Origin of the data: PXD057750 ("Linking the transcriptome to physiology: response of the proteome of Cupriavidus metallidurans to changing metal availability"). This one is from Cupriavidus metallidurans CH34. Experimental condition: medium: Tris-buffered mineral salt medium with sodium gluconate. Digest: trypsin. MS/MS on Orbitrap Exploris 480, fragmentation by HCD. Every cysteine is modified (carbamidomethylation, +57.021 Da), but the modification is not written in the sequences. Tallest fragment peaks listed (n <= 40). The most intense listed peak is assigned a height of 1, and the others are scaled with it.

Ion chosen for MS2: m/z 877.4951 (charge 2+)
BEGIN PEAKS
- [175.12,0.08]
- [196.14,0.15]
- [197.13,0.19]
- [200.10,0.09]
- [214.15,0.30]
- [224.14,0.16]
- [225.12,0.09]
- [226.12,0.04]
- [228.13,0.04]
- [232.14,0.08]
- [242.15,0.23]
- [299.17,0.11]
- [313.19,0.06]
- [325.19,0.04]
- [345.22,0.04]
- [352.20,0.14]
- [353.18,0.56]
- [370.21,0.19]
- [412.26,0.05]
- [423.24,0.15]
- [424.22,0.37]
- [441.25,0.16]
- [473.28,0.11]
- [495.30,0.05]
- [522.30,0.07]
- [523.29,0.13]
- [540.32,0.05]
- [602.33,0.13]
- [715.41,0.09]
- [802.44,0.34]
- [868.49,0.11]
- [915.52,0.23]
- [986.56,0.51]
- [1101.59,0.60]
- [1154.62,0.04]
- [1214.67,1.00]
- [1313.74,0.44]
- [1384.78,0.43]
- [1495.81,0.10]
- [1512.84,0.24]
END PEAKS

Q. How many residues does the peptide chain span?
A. Residues: 16.

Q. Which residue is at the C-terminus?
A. Arginine, i.e. R.

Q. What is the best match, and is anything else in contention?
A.
#1 QLQAVLDALSIEQLGR | 99%

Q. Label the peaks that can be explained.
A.
ion	m/z
y11	1214.67
y10	1101.59
b3-NH3	353.18
y9	986.56
y12	1313.74
y13	1384.78
b4-NH3	424.22
y7	802.44
a2	214.15
y14	1512.84
b2	242.15
y8	915.52
b3	370.21
b2-H2O	224.14
b4	441.25
b4-H2O	423.24
b3-H2O	352.20
y5	602.33
b5-NH3	523.29
int QAV	299.17
precursor-H2O(2+)	868.49
y4	473.28
y14-NH3	1495.81
b2-NH3	225.12
y6	715.41
int QA	200.10
y1	175.12
y2	232.14
b5-H2O	522.30
int LQA	313.19
b5	540.32
int LQAV	412.26
y3	345.22

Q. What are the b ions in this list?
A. b2, b3, b4 and b5.

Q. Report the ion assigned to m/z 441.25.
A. It is b4 at m/z 441.25: the first 4 residues (QLQA), charge 1+.

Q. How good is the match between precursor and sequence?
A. The calculated m/z equals 877.4940; accordingly, the error equals +1.3 ppm.